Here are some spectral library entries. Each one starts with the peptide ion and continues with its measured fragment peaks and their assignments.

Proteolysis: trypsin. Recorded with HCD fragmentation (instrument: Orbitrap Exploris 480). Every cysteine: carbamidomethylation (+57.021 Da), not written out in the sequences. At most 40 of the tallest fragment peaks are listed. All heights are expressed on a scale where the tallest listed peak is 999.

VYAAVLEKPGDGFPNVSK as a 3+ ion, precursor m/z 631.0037
110.071	282	?
120.081	346	Imm-F
129.102	999	y1-H2O+
130.086	113	y1-NH3+
133.043	119	?
136.076	970	Imm-Y
143.118	260	internal AV-CO
147.112	193	y1+
171.113	215	internal AV
175.119	194	?
197.128	109	?
201.123	114	?
209.129	105	?
215.139	154	internal LE-CO
223.156	148	?
233.129	175	?
234.145	123	y2+
235.144	710	a2+
240.134	268	internal EK-H2O
242.150	272	internal AAV
243.135	139	internal LE
249.160	108	?
251.150	103	?
258.145	119	internal EK
263.139	420	b2+
334.176	190	b3+
383.228	132	?
405.213	164	b4+
519.291	183	?
544.310	224	y5+
573.301	142	y11++
743.899	113	y14++
748.398	125	y7+
779.417	121	y15++
814.940	152	y16++
815.439	194	y16++ iso1
820.449	272	?
879.442	108	?
1017.499	850	y10+
1145.597	107	y11+
Certainty: confident

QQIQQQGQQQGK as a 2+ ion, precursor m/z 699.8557
129.066	352	?
129.102	192	y1-H2O+
146.092	445	?
147.112	145	y1+
204.134	567	y2+
239.113	508	b2-H2O+
240.098	941	b2-NH3+
242.150	325	internal QI
257.124	861	b2+
314.146	182	internal QQG
314.182	155	y3-H2O+
315.167	205	y3-NH3+
325.187	304	?
332.193	350	y3+
352.196	173	b3-H2O+
353.182	272	b3-NH3+
370.208	319	b3+
425.177	233	?
442.206	176	internal QQQG
443.225	181	y4-NH3+
460.251	255	y4+
480.255	189	b4-H2O+
506.252	235	?
553.235	207	?
609.302	206	b5-NH3+
628.308	187	y6-NH3+
645.333	542	y6+
682.337	305	?
690.853	999	parent-H2O++
736.376	159	b6-H2O+
737.368	141	?
756.362	426	y7-NH3+
773.392	449	y7+
884.421	462	y8-NH3+
901.449	388	y8+
921.456	133	b8-H2O+
995.455	244	?
1012.483	483	y9-NH3+
1029.506	509	y9+
1142.586	727	y10+
Certainty: confident